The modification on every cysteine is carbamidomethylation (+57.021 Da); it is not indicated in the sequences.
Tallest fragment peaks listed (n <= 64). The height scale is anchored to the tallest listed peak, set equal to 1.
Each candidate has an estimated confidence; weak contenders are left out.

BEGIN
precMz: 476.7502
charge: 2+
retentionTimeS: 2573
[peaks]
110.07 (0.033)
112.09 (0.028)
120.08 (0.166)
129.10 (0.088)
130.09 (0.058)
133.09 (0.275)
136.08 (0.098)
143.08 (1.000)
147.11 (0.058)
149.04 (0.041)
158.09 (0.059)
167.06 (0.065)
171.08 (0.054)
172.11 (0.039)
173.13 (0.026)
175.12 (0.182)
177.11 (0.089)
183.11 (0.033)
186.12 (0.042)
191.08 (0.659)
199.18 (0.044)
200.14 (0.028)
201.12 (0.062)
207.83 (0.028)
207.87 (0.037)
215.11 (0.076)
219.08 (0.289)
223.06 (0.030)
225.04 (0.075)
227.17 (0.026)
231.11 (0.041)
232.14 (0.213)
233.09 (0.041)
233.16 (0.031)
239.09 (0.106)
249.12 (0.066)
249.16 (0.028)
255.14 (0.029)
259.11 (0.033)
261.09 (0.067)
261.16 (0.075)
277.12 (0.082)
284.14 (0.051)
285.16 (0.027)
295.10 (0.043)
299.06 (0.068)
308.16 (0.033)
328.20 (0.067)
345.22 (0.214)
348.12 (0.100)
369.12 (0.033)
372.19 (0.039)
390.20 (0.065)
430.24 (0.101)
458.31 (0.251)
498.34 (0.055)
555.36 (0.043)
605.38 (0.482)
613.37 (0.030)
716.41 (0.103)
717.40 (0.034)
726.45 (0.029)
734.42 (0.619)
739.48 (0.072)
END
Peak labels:
112.09,Imm-R-NH3
120.08,Imm-F
158.09,y(1)-NH3
175.12,y(1)
191.08,a(2)
199.18,int LI-CO
215.11,y(2)-NH3
219.08,b(2)
227.17,int LI
232.14,y(2)
233.09,int ME-CO
233.16,int FL-CO
249.12,int EF-CO
259.11,int EF-H2O
261.09,int ME
261.16,int FL
277.12,int EF
328.20,y(3)-NH3
345.22,y(3)
348.12,b(3)
372.19,int EFL-H2O
390.20,int EFL
458.31,y(4)
605.38,y(5)
716.41,y(6)-H2O
734.42,y(6)
Plausible peptides:
- SMEFLIGR (0.99)
Modifications: none
Chemical formula: C42H69N11O12S
Calculated mass: 951.4848 Da
Precursor neutral mass: 951.486 Da
Peptide ends: one end was not made by the enzyme
Order not fixed by the main ion series: S1-M2

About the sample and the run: The peptides come from proteins digested with trypsin. Instrument used: Q Exactive. Fragmentation used: HCD.